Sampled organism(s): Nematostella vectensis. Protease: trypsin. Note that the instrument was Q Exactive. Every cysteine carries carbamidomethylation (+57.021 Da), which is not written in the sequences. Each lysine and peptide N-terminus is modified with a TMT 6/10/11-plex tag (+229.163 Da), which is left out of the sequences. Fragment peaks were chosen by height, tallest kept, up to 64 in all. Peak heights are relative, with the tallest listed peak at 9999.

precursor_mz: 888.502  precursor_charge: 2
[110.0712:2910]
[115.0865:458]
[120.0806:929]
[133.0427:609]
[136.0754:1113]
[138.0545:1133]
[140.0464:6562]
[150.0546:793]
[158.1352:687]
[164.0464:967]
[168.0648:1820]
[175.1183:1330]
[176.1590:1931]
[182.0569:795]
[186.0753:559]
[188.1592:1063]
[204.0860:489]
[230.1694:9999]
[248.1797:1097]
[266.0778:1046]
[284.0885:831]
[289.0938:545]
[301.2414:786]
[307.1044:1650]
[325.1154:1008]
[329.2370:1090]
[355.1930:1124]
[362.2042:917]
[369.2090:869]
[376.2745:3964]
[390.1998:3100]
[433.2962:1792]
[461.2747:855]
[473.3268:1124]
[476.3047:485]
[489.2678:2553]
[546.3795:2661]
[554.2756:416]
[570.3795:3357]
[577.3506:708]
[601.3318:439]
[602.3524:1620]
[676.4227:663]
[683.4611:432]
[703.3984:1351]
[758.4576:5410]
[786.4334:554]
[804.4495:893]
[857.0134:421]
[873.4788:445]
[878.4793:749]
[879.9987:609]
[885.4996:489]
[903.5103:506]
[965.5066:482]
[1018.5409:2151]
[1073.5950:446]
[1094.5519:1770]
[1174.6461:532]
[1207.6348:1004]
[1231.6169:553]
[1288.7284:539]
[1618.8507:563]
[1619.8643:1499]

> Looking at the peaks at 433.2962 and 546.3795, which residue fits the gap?
That is a gap of 113.0833, so it matches leucine or isoleucine (L/I) (residue mass 113.0841).

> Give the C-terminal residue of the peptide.
K (lysine).

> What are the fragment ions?
y1 (376.2745) | y2 (433.2962) | y3 (546.3795) | y5 (758.4576) | y6 (873.4788) | y8 (1073.5950) | y9 (1174.6461) | b1 (390.1998) | b2 (489.2678) | b3 (602.3524) | b4 (703.3984) | b5 (804.4495) | b6 (903.5103) | b7 (1018.5409) | b5-H2O (786.4334) | b6-H2O (885.4996) | a1 (362.2042) | a2 (461.2747) | C(cam) immonium (133.0427) | whole tag (230.1694)

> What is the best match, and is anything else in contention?
CVLTTVDPDLGK, 99%

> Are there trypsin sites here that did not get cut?
No site was missed.